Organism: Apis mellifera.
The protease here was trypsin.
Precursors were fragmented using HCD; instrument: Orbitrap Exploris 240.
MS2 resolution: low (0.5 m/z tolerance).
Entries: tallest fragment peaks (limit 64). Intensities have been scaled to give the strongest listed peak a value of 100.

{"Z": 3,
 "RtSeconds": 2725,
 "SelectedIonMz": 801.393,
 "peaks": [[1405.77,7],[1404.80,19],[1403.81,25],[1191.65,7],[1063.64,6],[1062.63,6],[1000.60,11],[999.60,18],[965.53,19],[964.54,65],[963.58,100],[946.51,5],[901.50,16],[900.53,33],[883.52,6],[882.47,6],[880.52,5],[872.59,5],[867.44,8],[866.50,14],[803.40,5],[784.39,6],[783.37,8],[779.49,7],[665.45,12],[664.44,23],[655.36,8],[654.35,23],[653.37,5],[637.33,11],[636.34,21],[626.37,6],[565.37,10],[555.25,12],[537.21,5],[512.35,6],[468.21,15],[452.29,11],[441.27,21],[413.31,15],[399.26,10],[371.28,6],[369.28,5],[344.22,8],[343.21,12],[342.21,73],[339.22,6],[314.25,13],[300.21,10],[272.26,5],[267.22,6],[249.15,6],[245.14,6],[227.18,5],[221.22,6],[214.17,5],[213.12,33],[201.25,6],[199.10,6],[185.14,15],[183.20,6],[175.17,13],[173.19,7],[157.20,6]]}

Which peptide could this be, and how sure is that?
- NSHESVFVVPDEVPSDVLYNR (99%)

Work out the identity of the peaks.
157.20 is y1-H2O | 175.17 is y1 | 185.14 is b2-NH3 | 272.26 is y2-NH3 | 339.22 is b3 | 452.29 is y3 | 468.21 is b4 | 537.21 is b5-H2O | 555.25 is b5 | 565.37 is y4 | 626.37 is a6 | 636.34 is b6-H2O | 654.35 is b6 | 655.36 is b6 isotope | 664.44 is y5 | 665.45 is y5 isotope | 779.49 is y6 | 783.37 is b7-H2O | 803.40 is b15-H2O++ | 866.50 is y7 | 867.44 is y7 isotope | 882.47 is b8-H2O | 900.53 is b8 | 901.50 is b8 isotope | 946.51 is y8-NH3 | 963.58 is y8 | 964.54 is y8 isotope | 999.60 is b9 | 1000.60 is b9 isotope | 1062.63 is y9 | 1191.65 is y10 | 1403.81 is y12 | 1404.80 is y12 isotope